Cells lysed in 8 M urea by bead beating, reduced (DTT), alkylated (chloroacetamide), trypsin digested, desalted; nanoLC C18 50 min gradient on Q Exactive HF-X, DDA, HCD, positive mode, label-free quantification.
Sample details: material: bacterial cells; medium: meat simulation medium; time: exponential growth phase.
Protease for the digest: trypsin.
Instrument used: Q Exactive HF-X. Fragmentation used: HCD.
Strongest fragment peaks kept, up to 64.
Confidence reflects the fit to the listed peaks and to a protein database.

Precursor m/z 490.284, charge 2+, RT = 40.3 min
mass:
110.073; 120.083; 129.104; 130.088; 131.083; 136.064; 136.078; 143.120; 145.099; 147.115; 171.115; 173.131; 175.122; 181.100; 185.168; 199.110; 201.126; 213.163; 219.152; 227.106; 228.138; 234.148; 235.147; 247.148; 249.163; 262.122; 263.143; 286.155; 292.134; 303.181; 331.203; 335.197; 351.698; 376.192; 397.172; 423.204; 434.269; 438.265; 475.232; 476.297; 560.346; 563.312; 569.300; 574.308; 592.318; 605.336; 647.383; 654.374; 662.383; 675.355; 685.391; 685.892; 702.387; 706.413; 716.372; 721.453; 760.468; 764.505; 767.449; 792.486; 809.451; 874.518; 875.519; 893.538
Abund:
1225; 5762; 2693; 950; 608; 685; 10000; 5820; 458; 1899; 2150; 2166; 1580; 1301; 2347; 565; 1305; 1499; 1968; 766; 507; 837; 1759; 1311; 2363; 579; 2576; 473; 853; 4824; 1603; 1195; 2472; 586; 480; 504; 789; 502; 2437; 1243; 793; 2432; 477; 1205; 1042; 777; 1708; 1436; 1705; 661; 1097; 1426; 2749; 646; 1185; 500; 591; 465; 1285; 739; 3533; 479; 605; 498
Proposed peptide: AVFVEVTSK [0.99]
PTMs: none; Elemental formula: C45H74N10O14; Theoretical neutral mass: 978.5386 Da; Cleavages seen: 7 of 8
Peaks accounted for: y1 at 147.12; y2 at 234.15; y3 at 335.20; y4 at 434.27; y5 at 563.31; y6 at 662.38; y7 at 809.45; b2 at 171.12; y1-H2O at 129.10; y1-NH3 at 130.09; a2 at 143.12; internal FVE at 376.19; immonium F at 120.08
Probable co-eluting peptide: YQSAFNLSADKVK [z=3] - b2 at 292.13; y5 at 560.35; y6 at 647.38; y7 at 760.47; y8 at 874.52